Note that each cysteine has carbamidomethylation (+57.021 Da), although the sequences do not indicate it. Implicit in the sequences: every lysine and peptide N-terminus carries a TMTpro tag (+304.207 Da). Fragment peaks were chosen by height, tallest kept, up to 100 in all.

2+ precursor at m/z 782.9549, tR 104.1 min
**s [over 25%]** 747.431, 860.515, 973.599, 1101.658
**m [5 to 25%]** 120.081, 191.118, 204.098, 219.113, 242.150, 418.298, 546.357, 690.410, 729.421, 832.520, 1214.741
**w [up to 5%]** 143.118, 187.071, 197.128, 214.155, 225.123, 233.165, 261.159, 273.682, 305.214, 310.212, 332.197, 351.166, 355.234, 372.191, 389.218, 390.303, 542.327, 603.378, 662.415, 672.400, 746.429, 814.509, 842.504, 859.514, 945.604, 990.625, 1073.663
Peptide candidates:
* IQGSGILQLFAN (very strong)
Calculated mass: 1563.8945 Da | Precursor mass error: +0.5 ppm | Backbone bonds with an ion: 10 of 11 | Protein match: Rap1 GTPase-GDP dissociation stimulator 1 (Rap1gds1, A0A0G2K1D2)
Ions assigned:
b6 860.515
b5 747.431
b7 973.599
b8 1101.658
int(LQ) 242.150
b5-H2O 729.421
a6 832.520
immonium F 120.081
b9 1214.741
b1 418.298
b4 690.410
b2 546.357
y2 204.098
int(FA-CO) 191.118
int(FA) 219.113
int(LF) 261.159
int(LF-CO) 233.165
b4-H2O 672.400
b3 603.378
a8 1073.663
y2-NH3 187.071
int(LQ-CO) 214.155
y3 351.166
int(ILQ) 355.234
int(QLF) 389.218
a1 390.303
b6-H2O 842.504
int(LFA) 332.197
a7 945.604
intact tag 305.214
a4 662.415

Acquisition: Species of origin: Rattus norvegicus. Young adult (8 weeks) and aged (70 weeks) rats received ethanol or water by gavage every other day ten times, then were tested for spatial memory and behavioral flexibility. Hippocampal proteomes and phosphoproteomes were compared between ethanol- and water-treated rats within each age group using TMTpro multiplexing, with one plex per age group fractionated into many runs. Sample conditions: material: hippocampus; time: aged (70 weeks old at start); tmt mix: ethanol gavage and water gavage rats; fraction: 19. Cleaved with trypsin. Source instrument: Q Exactive HF.